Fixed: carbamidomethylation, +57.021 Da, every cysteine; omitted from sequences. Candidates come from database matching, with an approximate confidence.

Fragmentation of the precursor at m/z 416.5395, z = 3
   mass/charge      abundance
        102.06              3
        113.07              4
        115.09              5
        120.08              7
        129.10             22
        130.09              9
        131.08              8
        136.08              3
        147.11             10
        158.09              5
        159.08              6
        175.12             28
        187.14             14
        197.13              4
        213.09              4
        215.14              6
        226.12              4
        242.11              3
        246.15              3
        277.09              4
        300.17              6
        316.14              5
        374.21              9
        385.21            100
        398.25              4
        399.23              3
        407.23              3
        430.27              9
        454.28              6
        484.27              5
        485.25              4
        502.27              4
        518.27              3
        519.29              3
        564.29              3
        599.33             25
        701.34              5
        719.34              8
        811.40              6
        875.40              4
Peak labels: 175.12 is y(1); 246.15 is y(2); 374.21 is y(3); 502.27 is y(4); 599.33 is y(5); 300.17 is y(5)²⁺; 875.40 is y(7); 159.08 is b(2); 158.09 is y(1)-NH3; 485.25 is y(4)-NH3; 811.40 is y(7)-CH4SO; 242.11 is b(3)-H2O; 131.08 is a(2); 102.06 is E immonium
Sequence: ASTIEM[Oxidation]PQQAR
Chance of being right: 99%
Molecular formula: C50H86N16O19S; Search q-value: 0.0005; Order not shown by the fragments: A1-S2, T3-I4, E5-M6

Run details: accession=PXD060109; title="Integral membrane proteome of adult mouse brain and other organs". The sample is from Mus musculus. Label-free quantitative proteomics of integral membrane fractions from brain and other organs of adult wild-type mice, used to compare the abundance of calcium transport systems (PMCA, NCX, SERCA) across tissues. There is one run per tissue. Recorded for this sample: genotype: wild type; material: heart; extract: integral membrane fraction (carbonate-extracted); time: adult. Digestion enzyme: trypsin.